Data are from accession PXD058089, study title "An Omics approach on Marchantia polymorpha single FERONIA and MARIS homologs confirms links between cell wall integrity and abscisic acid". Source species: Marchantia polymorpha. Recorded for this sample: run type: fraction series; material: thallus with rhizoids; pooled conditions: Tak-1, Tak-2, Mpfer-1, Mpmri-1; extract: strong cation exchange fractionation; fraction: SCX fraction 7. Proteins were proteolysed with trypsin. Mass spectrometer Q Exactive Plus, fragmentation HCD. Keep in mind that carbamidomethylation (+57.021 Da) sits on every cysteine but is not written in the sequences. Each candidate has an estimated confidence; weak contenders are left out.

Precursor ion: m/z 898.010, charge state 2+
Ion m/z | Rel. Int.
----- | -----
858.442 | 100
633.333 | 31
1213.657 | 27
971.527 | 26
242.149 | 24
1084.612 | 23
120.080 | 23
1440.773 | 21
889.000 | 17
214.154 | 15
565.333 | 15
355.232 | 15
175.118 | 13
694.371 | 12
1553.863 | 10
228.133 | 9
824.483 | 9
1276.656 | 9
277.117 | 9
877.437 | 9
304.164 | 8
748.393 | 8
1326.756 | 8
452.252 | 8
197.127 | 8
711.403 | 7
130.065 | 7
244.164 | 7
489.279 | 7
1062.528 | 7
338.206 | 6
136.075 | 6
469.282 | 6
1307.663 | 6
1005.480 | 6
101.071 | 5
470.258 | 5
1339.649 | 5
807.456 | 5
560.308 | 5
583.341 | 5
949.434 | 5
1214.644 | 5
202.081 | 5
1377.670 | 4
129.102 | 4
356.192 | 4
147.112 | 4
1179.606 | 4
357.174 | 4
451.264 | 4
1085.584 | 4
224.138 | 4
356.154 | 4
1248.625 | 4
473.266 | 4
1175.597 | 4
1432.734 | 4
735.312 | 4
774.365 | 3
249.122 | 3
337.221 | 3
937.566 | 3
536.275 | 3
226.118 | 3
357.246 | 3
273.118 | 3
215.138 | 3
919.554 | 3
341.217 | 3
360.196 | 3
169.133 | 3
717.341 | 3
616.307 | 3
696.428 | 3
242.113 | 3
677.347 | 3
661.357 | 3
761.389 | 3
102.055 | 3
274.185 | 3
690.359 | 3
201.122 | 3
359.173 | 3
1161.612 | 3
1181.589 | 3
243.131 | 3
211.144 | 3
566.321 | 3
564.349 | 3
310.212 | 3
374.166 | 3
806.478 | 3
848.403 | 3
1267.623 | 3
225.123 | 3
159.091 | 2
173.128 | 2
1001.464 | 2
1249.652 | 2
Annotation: 175.12 -> y1+ +R, 536.28 -> y4+ +PYT, 633.33 -> y5+ +P, 761.39 -> y6+ +Q, 858.44 -> y7+ +P, 971.53 -> y8+ +L, 1084.61 -> y9+ +L, 1213.66 -> y10+ +E, 1440.77 -> y12+ +NL, 1553.86 -> y13+ +I, 242.15 -> b2+ +QL, 355.23 -> b3+ +I, 711.40 -> b6+ +NLE, 824.48 -> b7+ +L, 937.57 -> b8+ +L, 616.31 -> y5-NH3+, 224.14 -> b2-H2O+, 225.12 -> b2-NH3+, 337.22 -> b3-H2O+, 338.21 -> b3-NH3+, 451.26 -> b4-H2O+, 452.25 -> b4-NH3+, 564.35 -> b5-H2O+, 565.33 -> b5-NH3+, 694.37 -> b6-NH3+, 806.48 -> b7-H2O+, 807.46 -> b7-NH3+, 919.55 -> b8-H2O+, 101.07 -> a1+, 214.15 -> a2+, 889.00 -> precursor-H2O++, 211.14 -> internal LP, 215.14 -> internal LE-CO, 226.12 -> internal PQ, 228.13 -> internal IN, 243.13 -> internal LE, 341.22 -> internal LIN, 357.17 -> internal NLE, 470.26 -> internal INLE, 102.06 -> imm. E, 136.08 -> imm. Y
Ranked matches:
#1 QLINLELLPQPPYTR | 99%
Intensity explained: 63%; Cleavages seen: 10 of 14; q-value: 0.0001; Precursor neutral mass: 1794.005 Da; Order not shown by the fragments: Q1-L2, N4-L5, P12-T14